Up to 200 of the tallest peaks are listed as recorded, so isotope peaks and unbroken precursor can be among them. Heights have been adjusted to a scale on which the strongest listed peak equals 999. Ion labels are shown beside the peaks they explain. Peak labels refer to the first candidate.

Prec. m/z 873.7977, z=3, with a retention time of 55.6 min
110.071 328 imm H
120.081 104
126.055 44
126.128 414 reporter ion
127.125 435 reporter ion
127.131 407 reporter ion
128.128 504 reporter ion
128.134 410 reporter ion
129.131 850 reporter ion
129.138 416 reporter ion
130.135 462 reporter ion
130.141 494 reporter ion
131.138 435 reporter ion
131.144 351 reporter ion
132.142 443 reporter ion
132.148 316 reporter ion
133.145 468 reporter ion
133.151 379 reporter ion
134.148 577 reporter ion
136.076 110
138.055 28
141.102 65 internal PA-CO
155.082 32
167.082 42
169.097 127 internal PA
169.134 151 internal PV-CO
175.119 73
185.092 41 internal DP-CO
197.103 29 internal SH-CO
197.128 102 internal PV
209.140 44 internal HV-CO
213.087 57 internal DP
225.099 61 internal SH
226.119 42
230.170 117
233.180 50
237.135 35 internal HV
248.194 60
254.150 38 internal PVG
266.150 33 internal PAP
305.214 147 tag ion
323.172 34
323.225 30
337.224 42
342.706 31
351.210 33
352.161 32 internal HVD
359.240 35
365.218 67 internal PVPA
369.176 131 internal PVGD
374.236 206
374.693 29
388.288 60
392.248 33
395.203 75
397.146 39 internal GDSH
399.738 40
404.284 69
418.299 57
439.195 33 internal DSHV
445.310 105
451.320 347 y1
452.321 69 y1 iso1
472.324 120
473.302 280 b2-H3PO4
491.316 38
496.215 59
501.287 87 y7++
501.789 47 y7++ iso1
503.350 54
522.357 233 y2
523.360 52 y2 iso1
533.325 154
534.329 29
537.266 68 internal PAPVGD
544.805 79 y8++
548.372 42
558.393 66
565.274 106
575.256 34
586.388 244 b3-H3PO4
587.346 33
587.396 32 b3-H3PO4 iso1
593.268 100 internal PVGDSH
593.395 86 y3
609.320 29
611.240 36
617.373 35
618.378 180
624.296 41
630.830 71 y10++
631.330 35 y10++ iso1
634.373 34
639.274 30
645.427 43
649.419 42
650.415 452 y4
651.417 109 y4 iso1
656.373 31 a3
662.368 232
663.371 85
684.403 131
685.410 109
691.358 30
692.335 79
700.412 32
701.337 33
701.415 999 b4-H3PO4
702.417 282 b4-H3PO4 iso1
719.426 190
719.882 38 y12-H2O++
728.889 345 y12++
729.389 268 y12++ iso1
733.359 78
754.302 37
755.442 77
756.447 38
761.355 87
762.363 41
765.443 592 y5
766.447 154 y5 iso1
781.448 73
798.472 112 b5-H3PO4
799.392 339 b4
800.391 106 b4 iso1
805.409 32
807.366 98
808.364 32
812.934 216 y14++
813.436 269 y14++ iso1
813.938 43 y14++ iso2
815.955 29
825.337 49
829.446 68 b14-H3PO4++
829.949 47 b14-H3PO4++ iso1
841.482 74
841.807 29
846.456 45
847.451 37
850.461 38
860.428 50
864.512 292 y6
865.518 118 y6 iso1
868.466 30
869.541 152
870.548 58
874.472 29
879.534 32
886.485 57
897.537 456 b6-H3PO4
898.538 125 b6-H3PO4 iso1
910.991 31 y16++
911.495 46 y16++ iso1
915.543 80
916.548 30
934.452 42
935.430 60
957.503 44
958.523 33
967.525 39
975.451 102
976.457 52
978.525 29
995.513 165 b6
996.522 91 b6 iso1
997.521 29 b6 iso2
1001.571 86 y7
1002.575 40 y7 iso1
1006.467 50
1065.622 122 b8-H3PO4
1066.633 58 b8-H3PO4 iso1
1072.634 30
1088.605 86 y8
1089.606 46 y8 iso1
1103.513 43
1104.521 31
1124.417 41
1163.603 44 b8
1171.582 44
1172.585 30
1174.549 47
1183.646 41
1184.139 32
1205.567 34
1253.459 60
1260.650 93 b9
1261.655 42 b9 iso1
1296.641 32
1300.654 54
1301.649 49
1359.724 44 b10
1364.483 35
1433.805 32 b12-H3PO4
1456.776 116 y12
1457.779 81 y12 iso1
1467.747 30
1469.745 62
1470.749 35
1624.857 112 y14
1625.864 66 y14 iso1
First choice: [TMTpro]-S[Phospho]VIDPVPAPVGDSHVDGAAK[TMTpro] (prob. 0.99)
Mods: a TMTpro tag on the N-terminus, phosphorylation on S1 and a TMTpro tag on K20
Chemical formula: C100[13C]14H186N25[15N]4O38P
Theoretical neutral mass: 2618.3602 Da
Precursor error: +4.2 ppm
Matched intensity: 74%
Source protein: Serine/threonine-protein kinase PAK 2 (PAK2, Q13177)
Protein's organism: Homo sapiens
Neutral mass: 2618.371 Da
Order taken from the database: S1-D4, P5-V6, P7-A8, G11-D12

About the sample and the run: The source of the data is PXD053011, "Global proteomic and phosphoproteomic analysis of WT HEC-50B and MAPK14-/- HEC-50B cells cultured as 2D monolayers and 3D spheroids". Sample organism: Homo sapiens. Protein digestion was performed with trypsin. The spectra come from Orbitrap Exploris 480, and fragmentation was by HCD.